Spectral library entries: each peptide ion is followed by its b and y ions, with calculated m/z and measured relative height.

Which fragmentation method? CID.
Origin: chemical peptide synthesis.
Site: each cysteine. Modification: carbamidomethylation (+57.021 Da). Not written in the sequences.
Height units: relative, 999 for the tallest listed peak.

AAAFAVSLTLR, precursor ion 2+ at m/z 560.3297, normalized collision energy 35
175.119/30 [y(1)],214.119/100 [b(3)],288.203/190 [y(2)],295.187/20 [y(5)++],344.721/20 [y(6)++],361.187/200 [b(4)],380.240/20 [y(7)++],389.251/500 [y(3)],432.224/519 [b(5)],453.774/130 [y(8)++],
489.293/300 [y(9)++],502.335/649 [y(4)],524.811/110 [y(10)++],531.293/829 [b(6)],589.367/989 [y(5)],618.325/200 [b(7)],688.435/999 [y(6)],731.409/210 [b(8)],759.472/679 [y(7)],832.456/130 [b(9)],
906.541/240 [y(8)],945.540/30 [b(10)],977.578/80 [y(9)]

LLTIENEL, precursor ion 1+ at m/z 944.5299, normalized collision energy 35
328.223/30 [b(3)],375.187/20 [y(3)],441.307/40 [b(4)],504.230/100 [y(4)],570.350/170 [b(5)],617.314/130 [y(5)],684.393/160 [b(6)],718.362/250 [y(6)],813.435/999 [b(7)],831.446/40 [y(7)]

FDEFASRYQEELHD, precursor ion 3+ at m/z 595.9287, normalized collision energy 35
263.103/150 [b(2)],271.104/20 [y(2)],384.188/30 [y(3)],392.145/100 [b(3)],427.196/30 [b(7)++],467.201/20 [y(7)++],508.727/30 [b(8)++],513.230/40 [y(4)],539.214/80 [b(4)],545.252/50 [y(8)++],
572.757/30 [b(9)++],588.768/80 [y(9)++],610.251/30 [b(5)],624.286/619 [y(10)++],637.278/20 [b(10)++],642.273/70 [y(5)],697.820/589 [y(11)++],701.799/20 [b(11)++],762.342/999 [y(12)++],770.332/30 [y(6)],
819.855/250 [y(13)++],826.871/10 [b(13)++],853.384/10 [b(7)],933.395/30 [y(7)]

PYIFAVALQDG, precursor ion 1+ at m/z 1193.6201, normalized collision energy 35
374.207/50 [b(3)],503.246/10 [y(5)],521.276/50 [b(4)],592.313/260 [b(5)],602.314/40 [y(6)],673.352/30 [y(7)],691.381/529 [b(6)],762.419/889 [b(7)],820.420/60 [y(8)],875.503/999 [b(8)],
933.504/20 [y(9)],1003.561/749 [b(9)],1118.588/979 [b(10)]